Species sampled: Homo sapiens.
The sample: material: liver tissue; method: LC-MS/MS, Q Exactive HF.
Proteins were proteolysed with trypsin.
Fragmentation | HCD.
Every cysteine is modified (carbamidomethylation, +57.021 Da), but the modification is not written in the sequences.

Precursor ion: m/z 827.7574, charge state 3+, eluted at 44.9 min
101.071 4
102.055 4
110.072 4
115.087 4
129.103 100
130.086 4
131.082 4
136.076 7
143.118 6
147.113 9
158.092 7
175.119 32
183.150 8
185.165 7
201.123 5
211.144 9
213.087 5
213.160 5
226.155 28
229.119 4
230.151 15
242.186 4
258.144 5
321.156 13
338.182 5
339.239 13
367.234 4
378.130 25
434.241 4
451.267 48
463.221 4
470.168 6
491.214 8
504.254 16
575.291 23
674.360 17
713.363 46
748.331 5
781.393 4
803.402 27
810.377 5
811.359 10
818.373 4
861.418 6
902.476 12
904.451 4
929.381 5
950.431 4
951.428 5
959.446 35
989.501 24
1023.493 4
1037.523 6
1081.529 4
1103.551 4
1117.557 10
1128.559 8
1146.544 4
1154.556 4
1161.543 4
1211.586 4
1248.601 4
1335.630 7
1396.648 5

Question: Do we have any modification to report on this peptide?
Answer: None.

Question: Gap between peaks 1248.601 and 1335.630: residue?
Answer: The spacing comes out at 87.029. That corresponds to serine (S), residue mass 87.032.

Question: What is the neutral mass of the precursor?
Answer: 2480.250 Da, i.e. (m/z − 1.00728) × 3.

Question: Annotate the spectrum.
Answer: 101.071 Q immonium | 102.055 E immonium | 158.092 y1-NH3 | 175.119 y1 | 226.155 b2 | 339.239 int. KPL | 470.168 int. PPCD | 504.254 y6 | 575.291 y7 | 674.360 y8 | 781.393 b14-H2O++ | 803.402 y9 | 902.476 y10 | 904.451 b16++ | 950.431 y19-H2O++ | 959.446 y19++ | 989.501 y11 | 1023.493 y20++ | 1081.529 b21-NH3++ | 1117.557 y12 | 1128.559 y22++ | 1248.601 y13 | 1335.630 y14

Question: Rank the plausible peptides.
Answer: PKPLKPPCDLSMQSVEVAGSGGAR (98%)

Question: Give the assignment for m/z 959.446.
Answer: The peak at m/z 959.446 is the ion y19++, which here means the last 19 residues (PPCDLSMQSVEVAGSGGAR), charge 2+.

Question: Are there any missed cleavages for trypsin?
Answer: No missed cleavages.

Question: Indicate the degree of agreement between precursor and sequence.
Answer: The mass error is -0.5 ppm, as the calculated m/z is 827.7578.

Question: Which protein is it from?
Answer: Long-chain-fatty-acid--CoA ligase 1 (ACSL1, P33121), residues 48 to 71.